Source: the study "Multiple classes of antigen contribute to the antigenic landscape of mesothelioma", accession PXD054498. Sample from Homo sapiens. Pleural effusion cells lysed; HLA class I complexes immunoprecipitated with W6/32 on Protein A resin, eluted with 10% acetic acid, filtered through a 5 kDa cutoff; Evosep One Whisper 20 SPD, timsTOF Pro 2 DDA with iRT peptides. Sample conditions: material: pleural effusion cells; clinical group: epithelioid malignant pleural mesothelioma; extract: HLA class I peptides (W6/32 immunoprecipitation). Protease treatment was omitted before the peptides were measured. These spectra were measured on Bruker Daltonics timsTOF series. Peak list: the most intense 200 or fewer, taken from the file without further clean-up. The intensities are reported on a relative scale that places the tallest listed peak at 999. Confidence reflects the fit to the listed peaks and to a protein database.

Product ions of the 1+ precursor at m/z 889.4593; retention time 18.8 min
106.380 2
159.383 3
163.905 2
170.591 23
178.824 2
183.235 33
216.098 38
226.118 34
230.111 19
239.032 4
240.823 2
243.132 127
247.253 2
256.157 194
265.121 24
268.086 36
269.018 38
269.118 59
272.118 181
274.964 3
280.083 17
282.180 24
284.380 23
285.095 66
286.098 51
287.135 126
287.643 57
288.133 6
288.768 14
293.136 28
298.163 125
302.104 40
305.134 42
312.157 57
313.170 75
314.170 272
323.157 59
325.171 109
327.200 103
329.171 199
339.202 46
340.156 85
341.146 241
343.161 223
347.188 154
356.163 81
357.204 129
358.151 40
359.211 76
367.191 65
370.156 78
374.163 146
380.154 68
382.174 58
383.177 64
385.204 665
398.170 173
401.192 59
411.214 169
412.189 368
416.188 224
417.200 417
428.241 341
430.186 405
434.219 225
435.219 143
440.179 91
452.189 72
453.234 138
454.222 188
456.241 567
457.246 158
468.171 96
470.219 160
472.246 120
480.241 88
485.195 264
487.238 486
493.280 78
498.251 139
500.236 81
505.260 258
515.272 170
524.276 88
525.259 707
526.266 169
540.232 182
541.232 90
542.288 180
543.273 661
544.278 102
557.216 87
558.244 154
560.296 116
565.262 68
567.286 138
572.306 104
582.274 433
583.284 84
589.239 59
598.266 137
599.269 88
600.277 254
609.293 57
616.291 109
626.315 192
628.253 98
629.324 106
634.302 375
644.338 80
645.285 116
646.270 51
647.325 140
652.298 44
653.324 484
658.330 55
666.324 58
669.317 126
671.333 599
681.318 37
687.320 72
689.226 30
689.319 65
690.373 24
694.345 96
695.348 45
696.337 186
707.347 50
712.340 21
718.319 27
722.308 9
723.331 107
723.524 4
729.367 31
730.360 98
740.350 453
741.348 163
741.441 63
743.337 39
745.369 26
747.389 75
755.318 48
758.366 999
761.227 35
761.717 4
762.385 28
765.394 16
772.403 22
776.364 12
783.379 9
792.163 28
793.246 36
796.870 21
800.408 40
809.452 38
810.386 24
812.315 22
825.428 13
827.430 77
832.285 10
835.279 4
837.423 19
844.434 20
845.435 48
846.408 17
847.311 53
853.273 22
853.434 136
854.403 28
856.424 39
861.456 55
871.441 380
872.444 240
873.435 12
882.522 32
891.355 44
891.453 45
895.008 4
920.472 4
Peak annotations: 347.188 y3 +QSL; 434.219 y4 +S; 505.260 y5 +A; 634.302 y6 +E; 747.389 y7 +I; 256.157 b3 +AAI; 385.204 b4 +E; 456.241 b5 +A; 543.273 b6 +S; 671.333 b7 +Q; 758.366 b8 +S; 417.200 y4-17; 487.238 y5-18; 616.291 y6-18; 729.367 y7-18; 730.360 y7-17; 800.408 y8-18; 367.191 b4-18; 525.259 b6-18; 653.324 b7-18; 740.350 b8-18; 428.241 a5; 515.272 a6; 871.441 precursor-18; 216.098 int. SQ; 243.132 int. IE; 269.118 int. ASQ-18; 287.135 int. ASQ; 314.170 int. AIE; 374.163 int. ASQS; 288.133 int. ASQ M+1; 457.246 b5 M+1; 526.266 b6-18 M+1; 544.278 b6 M+1; 741.348 b8-18 M+1; 872.444 precursor-18 M+1; 873.435 precursor-18 M+2
Proposed sequence: AAIEASQSL - near certain
Mods: none | Calculated mass: 888.4553 Da | Bond coverage: 7 of 8 | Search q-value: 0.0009 | Species: Homo sapiens | Observed mass: 888.452 Da | Residues whose order the peaks leave open: none